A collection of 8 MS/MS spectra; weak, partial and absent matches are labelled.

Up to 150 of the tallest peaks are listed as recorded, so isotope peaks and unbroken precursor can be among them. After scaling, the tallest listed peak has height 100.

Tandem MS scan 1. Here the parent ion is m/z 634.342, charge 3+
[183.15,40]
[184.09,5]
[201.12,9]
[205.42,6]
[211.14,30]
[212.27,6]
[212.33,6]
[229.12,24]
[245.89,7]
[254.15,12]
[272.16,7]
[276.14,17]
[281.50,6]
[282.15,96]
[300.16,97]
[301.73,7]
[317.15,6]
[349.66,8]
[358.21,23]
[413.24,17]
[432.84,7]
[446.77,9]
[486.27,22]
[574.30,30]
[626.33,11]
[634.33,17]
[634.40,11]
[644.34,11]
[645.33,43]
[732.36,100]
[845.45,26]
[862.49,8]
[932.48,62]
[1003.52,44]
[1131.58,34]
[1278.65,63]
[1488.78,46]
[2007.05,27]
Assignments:
y_7	732.36
b_3	300.16
b_3-H2O	282.15
y_12	1278.65
y_9	932.48
y_14	1488.78
y_10	1003.52
y_6	645.33
LP-CO internal	183.15
y_11	1131.58
LP internal	211.14
y_5	574.30
y_8	845.45
b_2	229.12
b_4	413.24
FQ internal	276.14
PIFQAS internal	644.34
a_2	201.12
a_3	272.16
Possible identities:
- (+27.99)-LSALPIFQASLSASQSPR	likely
- LS(+27.99)ALPIFQASLSASQSPR	unlikely
Too few site-determining ions to place the modification firmly.

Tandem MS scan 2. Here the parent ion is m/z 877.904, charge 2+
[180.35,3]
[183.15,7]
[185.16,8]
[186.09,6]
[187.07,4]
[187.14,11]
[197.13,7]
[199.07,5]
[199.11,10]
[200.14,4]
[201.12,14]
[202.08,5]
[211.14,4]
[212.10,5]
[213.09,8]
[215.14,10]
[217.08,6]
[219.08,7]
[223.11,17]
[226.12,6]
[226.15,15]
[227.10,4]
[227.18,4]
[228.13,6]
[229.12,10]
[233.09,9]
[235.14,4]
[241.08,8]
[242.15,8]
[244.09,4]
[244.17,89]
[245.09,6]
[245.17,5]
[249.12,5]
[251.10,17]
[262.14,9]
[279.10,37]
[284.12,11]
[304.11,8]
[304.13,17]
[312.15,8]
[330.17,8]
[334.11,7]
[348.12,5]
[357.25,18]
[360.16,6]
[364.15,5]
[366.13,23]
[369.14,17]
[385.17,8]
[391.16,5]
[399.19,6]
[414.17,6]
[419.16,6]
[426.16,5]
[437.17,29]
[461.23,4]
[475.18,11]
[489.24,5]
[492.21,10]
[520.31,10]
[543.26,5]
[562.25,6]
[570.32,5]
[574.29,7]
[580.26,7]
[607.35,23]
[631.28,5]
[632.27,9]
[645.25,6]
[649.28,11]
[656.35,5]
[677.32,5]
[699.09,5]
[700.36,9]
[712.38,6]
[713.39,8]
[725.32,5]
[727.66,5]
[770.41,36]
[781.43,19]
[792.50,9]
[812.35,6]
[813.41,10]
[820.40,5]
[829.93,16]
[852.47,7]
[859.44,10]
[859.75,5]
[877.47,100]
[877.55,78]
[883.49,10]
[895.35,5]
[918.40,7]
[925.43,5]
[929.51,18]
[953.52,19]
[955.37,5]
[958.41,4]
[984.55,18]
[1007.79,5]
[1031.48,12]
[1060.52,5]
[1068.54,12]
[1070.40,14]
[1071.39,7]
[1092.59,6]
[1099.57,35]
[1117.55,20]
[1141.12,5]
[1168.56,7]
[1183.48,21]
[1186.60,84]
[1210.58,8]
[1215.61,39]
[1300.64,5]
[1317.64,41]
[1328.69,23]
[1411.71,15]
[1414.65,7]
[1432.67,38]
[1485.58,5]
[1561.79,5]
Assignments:
y_2	244.17
y_10	1186.60
y_11	1317.64
y_12	1432.67
y_6	770.41
y_9	1099.57
b_4	437.17
y_5	607.35
SYD internal	366.13
y_8	984.55
y_3	357.25
b_3-H2O	304.13
y_2-H2O	226.15
y_7	883.49
y_4	520.31
SDT internal	304.11
DTL internal	330.17
DTL-H2O internal	312.15
DMS internal	334.11
y_12-H2O	1414.65
YSY internal	414.17
b_4-H2O	419.16
y_2 13C	245.17
SYD-H2O internal	348.12
Possible identities:
- ASYDMSDTLYSYLPK via the M+1 peak	confident
Calculated mass: 1752.7917 Da | Share of listed intensity explained: 35% | Backbone bonds with an ion: 11 of 14 | Stretches of unproven order: A1-Y3, P14-K15

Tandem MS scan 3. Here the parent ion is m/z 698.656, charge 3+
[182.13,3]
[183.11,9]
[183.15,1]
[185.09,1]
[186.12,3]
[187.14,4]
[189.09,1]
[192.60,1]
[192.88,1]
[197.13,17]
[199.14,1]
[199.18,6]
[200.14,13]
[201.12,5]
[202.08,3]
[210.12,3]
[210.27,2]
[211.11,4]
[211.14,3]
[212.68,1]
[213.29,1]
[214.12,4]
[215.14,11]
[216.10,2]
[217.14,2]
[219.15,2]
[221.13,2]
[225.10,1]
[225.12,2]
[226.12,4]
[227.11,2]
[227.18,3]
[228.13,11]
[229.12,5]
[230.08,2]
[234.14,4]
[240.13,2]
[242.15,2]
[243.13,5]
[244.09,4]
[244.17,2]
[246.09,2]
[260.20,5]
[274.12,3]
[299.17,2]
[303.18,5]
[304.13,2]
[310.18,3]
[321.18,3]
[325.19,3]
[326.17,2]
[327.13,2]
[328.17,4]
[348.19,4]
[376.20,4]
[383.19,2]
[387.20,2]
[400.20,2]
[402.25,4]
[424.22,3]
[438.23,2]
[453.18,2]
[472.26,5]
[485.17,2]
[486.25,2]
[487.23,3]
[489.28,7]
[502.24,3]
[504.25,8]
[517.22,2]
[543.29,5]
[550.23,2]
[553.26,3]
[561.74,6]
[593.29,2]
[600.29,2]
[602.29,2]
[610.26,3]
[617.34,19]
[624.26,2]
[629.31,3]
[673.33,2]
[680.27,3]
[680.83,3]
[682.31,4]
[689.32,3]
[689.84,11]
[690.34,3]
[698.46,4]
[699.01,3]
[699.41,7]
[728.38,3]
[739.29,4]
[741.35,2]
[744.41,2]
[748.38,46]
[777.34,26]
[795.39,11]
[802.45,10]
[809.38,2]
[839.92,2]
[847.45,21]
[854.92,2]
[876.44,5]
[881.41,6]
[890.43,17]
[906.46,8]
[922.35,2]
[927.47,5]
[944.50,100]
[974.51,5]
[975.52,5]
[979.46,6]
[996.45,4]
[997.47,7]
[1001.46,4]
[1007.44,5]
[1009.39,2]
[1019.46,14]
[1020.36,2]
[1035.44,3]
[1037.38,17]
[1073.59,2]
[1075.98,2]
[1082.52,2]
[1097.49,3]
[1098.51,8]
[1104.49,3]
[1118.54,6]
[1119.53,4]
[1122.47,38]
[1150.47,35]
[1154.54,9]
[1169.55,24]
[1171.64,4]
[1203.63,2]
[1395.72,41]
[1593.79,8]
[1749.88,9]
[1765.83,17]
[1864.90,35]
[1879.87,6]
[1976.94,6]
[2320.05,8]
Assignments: none
Possible identities: unknown

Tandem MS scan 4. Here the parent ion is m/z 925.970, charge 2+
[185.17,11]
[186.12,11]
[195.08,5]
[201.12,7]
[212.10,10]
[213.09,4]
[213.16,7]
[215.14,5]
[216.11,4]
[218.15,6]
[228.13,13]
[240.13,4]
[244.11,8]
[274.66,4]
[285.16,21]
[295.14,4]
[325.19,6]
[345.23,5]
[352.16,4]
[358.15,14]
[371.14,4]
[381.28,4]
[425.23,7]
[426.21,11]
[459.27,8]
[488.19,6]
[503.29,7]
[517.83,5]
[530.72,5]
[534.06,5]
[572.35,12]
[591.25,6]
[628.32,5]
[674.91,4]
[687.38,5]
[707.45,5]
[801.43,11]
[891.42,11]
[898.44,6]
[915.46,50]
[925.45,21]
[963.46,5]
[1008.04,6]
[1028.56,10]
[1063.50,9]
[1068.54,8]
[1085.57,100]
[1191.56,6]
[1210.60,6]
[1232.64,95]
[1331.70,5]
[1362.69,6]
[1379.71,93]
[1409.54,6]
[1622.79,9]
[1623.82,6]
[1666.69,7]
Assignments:
y_10	1085.57
y_11	1232.64
y_12	1379.71
y_8	915.46
b_3	285.16
NGW internal	358.15
b_2	228.13
y_5	572.35
y_7	801.43
y_9	1028.56
GW internal	244.11
y_10-NH3	1068.54
y_4	459.27
y_8-NH3	898.44
y_12-NH3	1362.69
y_6	687.38
y_3	345.23
GW-CO internal	216.11
FFG internal	352.16
FF internal	295.14
Possible identities:
- INGWFFGINNDINAVR via the M+1 peak	confident
Calculated mass: 1848.9271 Da | Share of listed intensity explained: 66% | Backbone bonds with an ion: 12 of 15 | Stretches of unproven order: I1-N2, A14-R16

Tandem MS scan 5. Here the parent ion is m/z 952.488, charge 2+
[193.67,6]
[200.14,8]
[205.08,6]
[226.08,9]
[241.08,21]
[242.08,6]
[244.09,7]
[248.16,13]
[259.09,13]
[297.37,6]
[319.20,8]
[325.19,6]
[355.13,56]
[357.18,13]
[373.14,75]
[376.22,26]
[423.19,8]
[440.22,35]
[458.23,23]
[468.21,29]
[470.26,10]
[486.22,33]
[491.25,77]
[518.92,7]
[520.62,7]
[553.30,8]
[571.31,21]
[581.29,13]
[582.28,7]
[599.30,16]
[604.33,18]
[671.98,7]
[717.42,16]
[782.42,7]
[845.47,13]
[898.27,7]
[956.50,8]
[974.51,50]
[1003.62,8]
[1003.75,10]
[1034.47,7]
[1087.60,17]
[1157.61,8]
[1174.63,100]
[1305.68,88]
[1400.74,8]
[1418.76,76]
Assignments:
y_11	1174.63
y_12	1305.68
y_5	491.25
y_13	1418.76
b_3	373.14
b_3-H2O	355.13
y_9	974.51
b_4	486.22
b_4-H2O	468.21
y_4	376.22
a_4	458.23
a_5	571.31
b_2-H2O	241.08
y_6	604.33
y_10	1087.60
b_5	599.30
y_7	717.42
b_5-H2O	581.29
ENI internal	357.18
y_8	845.47
b_2	259.09
y_2	248.16
ENIL internal	470.26
EN-H2O internal	226.08
y_13-H2O	1400.74
y_9-H2O	956.50
y_11-NH3	1157.61
y_3	319.20
b_5-NH3	582.28
EN internal	244.09
b_2-H2O 13C	242.08
Possible identities:
- EENILMSIEQLLN(+0.98)GATK	confident
Calculated mass: 1902.9608 Da | Share of listed intensity explained: 86% | Backbone bonds with an ion: 14 of 16 | Stretches of unproven order: T16-K17

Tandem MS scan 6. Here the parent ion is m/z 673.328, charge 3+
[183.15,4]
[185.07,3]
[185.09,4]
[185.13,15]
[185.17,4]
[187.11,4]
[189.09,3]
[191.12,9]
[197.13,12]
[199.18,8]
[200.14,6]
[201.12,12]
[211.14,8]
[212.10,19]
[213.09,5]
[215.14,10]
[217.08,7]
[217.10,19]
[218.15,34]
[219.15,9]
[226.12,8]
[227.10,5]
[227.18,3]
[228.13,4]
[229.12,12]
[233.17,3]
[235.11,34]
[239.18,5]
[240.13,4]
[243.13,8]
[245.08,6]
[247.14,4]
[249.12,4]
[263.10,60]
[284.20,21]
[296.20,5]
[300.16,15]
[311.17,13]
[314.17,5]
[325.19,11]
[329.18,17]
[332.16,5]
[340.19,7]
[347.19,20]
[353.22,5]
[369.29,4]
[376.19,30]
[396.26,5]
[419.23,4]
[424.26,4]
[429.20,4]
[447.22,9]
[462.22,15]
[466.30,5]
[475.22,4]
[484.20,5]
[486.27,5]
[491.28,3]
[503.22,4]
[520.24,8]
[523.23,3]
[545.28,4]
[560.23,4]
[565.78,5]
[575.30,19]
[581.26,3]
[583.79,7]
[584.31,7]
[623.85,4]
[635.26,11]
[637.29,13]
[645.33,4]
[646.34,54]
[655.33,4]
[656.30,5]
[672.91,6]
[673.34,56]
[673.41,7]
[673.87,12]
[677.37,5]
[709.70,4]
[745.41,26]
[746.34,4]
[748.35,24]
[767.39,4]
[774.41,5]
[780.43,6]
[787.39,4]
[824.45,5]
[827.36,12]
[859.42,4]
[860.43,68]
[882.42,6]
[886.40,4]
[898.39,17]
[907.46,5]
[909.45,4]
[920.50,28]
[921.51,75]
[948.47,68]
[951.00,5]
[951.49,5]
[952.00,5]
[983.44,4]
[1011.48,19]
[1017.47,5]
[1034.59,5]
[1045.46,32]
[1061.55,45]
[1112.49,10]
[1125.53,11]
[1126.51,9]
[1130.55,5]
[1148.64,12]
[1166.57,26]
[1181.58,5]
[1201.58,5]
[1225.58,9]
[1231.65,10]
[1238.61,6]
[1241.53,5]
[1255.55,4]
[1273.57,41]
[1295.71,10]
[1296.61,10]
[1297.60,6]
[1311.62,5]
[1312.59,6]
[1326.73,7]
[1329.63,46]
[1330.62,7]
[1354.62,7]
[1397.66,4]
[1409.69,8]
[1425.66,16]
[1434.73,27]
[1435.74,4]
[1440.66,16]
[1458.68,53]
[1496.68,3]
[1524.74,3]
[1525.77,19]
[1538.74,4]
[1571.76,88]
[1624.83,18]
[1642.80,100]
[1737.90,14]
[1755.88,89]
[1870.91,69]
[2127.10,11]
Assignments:
y_15	1642.80
y_16	1755.88
y_14	1571.76
y_17	1870.91
b_2	263.10
y_6	646.34
y_13	1458.68
y_12	1329.63
b_11	1273.57
y_2	218.15
a_2	235.11
b_3	376.19
y_7	745.41
y_11	1166.57
VAL internal	284.20
y_3	347.19
y_5	575.30
y_3-H2O	329.18
y_13-H2O	1440.66
LA internal	185.13
DLA internal	300.16
y_4	462.22
y_2-NH3	201.12
DL internal	229.12
LE-CO internal	215.14
b_4	447.22
LE internal	243.13
y_11²⁺	583.79
b_12-H2O	1354.62
DE-CO internal	217.08
y_2-H2O	200.14
DE internal	245.08
y_12-NH3	1312.59
y_8	882.42
y_12-H2O	1311.62
ALE internal	314.17
NL internal	228.13
ALDE internal	429.20
b_14-H2O	1538.74
a_4	419.23
Possible identities:
- FDLALEYGNLDVALDEAK with a sodium ion in place of a proton (+21.982 Da); the site is not settled	probable

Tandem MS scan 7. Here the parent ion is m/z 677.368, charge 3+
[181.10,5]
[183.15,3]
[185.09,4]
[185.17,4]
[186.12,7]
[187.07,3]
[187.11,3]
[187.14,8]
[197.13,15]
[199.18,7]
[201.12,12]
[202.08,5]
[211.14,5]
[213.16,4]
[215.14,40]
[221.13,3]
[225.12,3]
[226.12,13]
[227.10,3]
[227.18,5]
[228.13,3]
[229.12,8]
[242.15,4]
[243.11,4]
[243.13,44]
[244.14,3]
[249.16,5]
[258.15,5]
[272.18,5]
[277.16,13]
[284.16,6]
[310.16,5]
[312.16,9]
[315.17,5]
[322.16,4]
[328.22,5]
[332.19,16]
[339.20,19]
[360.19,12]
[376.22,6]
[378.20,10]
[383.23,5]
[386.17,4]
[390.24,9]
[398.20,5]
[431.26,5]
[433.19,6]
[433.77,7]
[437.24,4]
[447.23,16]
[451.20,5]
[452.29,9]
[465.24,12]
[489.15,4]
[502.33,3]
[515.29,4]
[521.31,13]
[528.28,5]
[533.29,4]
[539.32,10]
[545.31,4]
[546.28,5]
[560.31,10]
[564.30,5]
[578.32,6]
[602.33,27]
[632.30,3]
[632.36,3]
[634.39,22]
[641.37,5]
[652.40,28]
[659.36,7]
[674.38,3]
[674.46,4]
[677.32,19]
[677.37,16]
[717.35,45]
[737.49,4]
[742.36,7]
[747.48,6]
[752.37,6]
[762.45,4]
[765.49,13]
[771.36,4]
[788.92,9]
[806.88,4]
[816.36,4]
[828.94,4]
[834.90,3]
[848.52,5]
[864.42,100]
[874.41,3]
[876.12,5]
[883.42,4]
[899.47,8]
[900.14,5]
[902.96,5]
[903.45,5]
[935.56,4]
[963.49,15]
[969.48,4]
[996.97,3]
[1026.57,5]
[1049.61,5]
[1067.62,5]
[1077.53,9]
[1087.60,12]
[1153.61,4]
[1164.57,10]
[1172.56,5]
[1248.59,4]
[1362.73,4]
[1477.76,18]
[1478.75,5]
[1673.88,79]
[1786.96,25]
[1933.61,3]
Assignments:
y_14	1673.88
b_2	243.13
a_2	215.14
y_15	1786.96
y_12	1477.76
y_9	1087.60
PVD internal	312.16
y_13²⁺	788.92
y_2-H2O	258.15
a_3	328.22
y_11	1362.73
b_2 13C	244.14
b_2-H2O	225.12
Possible identities:
- LELPVDFQNDLKDILEK via the M+1 peak	possible

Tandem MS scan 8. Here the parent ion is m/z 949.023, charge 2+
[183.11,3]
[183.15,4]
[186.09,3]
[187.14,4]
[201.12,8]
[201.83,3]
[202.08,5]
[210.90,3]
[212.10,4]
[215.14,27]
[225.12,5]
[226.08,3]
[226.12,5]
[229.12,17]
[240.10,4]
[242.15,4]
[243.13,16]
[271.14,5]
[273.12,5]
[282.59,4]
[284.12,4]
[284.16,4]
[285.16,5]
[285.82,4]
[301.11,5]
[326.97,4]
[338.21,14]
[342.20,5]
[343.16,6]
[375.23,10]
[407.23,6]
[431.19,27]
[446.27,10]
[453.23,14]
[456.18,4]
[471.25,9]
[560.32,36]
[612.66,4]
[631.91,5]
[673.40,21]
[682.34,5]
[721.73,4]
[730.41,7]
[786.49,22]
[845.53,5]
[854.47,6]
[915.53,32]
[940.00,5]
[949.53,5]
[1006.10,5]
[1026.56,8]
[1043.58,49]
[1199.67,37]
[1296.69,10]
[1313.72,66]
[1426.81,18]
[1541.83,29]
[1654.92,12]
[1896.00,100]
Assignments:
y_11	1313.72
y_9	1043.58
y_10	1199.67
y_5	560.32
y_8	915.53
y_13	1541.83
a_2	215.14
y_7	786.49
y_6	673.40
y_12	1426.81
LD internal	229.12
b_2	243.13
b_4-H2O	453.23
b_3-H2O	338.21
y_14	1654.92
y_4	446.27
y_3	375.23
y_11-NH3	1296.69
b_4	471.25
SI internal	201.12
y_9-NH3	1026.56
DLN internal	343.16
b_7	854.47
b_2-H2O	225.12
NAS internal	273.12
NK(+27.99) internal	271.14
ILD internal	342.20
K(+27.99)Q internal	285.16
NA internal	186.09
SI-H2O internal	183.11
Possible identities:
- EILDLNK(+27.99)QELINASIR	probable
Calculated mass: 1896.0316 Da | Share of listed intensity explained: 67% | Backbone bonds with an ion: 12 of 15 | Stretches of unproven order: E1-I2, S14-R16

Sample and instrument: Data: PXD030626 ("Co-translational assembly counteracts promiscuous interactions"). The analysed material came from Saccharomyces cerevisiae. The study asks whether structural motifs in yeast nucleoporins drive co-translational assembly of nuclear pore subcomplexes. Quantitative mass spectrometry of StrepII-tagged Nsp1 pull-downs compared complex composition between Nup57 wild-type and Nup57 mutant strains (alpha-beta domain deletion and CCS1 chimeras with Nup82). Strep-Tactin affinity pull-down eluates reduced (TCEP), alkylated (IAA), S-trap tryptic digestion, OASIS desalting; nano-LC C18 (50 cm) 90 min gradient, data-dependent HCD on Orbitrap Fusion Lumos. Enzyme used for proteolysis: trypsin. Spectra from Orbitrap Fusion Lumos. Fragment peaks have been charge-reduced to 1+ wherever their charge could be determined.